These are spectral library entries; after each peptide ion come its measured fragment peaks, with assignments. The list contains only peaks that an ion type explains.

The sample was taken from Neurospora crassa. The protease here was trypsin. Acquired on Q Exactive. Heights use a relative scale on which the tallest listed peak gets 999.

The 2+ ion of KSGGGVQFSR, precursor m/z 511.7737
101.071	27	imm Q
101.108	64	a1
112.087	29	imm R-NH3
120.081	62	imm F
158.092	56	y1-NH3
175.119	185	y1
198.123	31	b2-H2O
199.107	34	b2-NH3
216.134	44	b2
228.133	11	VQ internal
245.124	31	y2-NH3
259.104	33	SGGG internal
262.151	38	y2
271.139	11	GGGV internal
276.134	16	QF internal
330.177	33	b4
392.190	15	y3-NH3
409.220	50	y3
502.765	29	p-H2O^2
503.260	12	p-NH3^2
519.262	11	y4-H2O
520.248	29	y4-NH3
537.277	88	y4
636.339	17	y5
693.364	38	y6
733.356	11	y7-NH3
750.387	91	y7
790.386	12	y8-NH3
807.409	478	y8
876.429	104	y9-H2O
894.441	999	y9
Assignment confidence: confident, 99%